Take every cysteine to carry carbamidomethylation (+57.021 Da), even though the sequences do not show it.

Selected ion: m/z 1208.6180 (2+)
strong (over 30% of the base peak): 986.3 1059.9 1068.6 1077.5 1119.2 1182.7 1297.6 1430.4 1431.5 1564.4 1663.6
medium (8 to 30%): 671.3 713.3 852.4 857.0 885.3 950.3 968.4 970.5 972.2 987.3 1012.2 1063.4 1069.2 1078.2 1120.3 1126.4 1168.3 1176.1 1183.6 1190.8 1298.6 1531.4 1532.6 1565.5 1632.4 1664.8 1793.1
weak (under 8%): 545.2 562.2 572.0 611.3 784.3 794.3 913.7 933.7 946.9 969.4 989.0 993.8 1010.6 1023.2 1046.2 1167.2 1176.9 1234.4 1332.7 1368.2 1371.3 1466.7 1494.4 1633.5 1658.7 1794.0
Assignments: 852.4 = y7, 1119.2 = y10 +PAV, 1234.4 = y11 +D, 1430.4 = y13 +PV, 1531.4 = y14 +T, 1632.4 = y15 +T, 713.3 = b6, 784.3 = b7 +A, 885.3 = b8 +T, 986.3 = b9 +T, 1182.7 = b11 +PV, 1297.6 = b12 +D, 1564.4 = b15 +PAV, 1663.6 = b16 +V, 1077.5 = b20++, 968.4 = b9-H2O, 969.4 = b9-H2O iso1, 987.3 = b9 iso1, 1120.3 = y10 iso1, 1183.6 = b11 iso1, 1298.6 = b12 iso1, 1431.5 = y13 iso1, 1532.6 = y14 iso1, 1565.5 = b15 iso1, 1633.5 = y15 iso1, 1664.8 = b16 iso1
Putative peptide: IYLDHAATTPVDPAVVETM(+15.99)LPF
Conf.: 0.99
PTMs: oxidation on M19
Monoisotopic mass: 2415.2032 Da
Precursor error: +7.5 ppm
Intensity explained: 67%
Observed mass: 2415.221 Da
Peptide ends: one end was not made by the enzyme

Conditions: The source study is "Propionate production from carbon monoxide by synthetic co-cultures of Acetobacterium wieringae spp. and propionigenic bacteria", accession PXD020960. The study covers Acetobacterium wieringae and Anaerotignum neopropionicum DSM 3847. The sample: strain: Acetobacterium wieringae strain JM + Anaerotignum neopropionicum DSM 3847; material: cell pellet; treatment: carbon monoxide with 20 mM acetate; medium: basal medium with 1 mM formate, 0.1 g/L yeast extract, 20 mM acetate, CO/N2/CO2 (50:30:20) headspace; time: day 15; extract: SDS lysate, in-gel trypsin digest; fraction: gel slice 2. The protease used was trypsin. Mass spectrometer: LTQ Orbitrap. Fragmentation method: CID. Fragment m/z values are accurate only to about 0.5.